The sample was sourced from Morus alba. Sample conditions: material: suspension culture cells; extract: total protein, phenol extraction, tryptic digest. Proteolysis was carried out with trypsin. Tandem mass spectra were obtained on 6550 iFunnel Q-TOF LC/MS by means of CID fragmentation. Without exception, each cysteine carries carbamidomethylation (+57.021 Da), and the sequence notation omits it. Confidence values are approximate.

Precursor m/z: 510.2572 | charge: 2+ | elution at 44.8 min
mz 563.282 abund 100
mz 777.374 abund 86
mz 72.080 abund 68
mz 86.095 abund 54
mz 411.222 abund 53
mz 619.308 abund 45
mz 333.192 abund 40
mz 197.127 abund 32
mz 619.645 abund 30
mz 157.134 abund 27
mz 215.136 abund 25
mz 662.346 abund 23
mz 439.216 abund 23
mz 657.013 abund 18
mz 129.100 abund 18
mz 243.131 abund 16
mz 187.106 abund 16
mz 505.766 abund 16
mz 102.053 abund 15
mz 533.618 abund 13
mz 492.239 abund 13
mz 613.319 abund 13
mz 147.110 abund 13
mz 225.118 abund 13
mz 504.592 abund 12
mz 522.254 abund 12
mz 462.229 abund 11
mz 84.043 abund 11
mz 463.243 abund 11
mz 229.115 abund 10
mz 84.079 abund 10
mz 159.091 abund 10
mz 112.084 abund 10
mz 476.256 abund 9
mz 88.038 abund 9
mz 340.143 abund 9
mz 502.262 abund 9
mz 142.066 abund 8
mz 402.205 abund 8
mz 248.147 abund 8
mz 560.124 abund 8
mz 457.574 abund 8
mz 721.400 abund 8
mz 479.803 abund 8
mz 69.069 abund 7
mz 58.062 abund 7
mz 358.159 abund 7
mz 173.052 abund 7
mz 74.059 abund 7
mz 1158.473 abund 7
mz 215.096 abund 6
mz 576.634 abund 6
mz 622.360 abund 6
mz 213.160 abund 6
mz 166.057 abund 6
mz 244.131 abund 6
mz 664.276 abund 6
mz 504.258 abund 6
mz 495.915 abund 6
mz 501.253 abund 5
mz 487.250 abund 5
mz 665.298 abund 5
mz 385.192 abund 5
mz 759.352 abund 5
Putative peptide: EIDVTEWK
Estimated confidence: 99%
Formula: C46H70N10O16
Calculated mass: 1018.4971 Da
Backbone bonds with an ion: 6 of 7
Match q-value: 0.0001
Protein: Leucine aminopeptidase 3 (L484_002874, W9RX96)
Protein positions: 82-89
Neutral mass: 1018.500 Da
Order taken from the database: E1-I2
Peak annotations: 147.110 y1, 333.192 y2, 462.229 y3, 563.282 y4, 662.346 y5, 777.374 y6, 243.131 b2, 358.159 b3, 129.100 y1-H2O, 759.352 y6-H2O, 225.118 b2-H2O, 340.143 b3-H2O, 439.216 b4-H2O, 102.053 a1, 215.136 a2, 501.253 p-H2O 2+, 229.115 int. ID, 72.080 imm(V), 74.059 imm(T), 84.043 imm(E-H2O), 84.079 imm(K-NH3), 86.095 imm(L/I), 88.038 imm(D), 159.091 imm(W)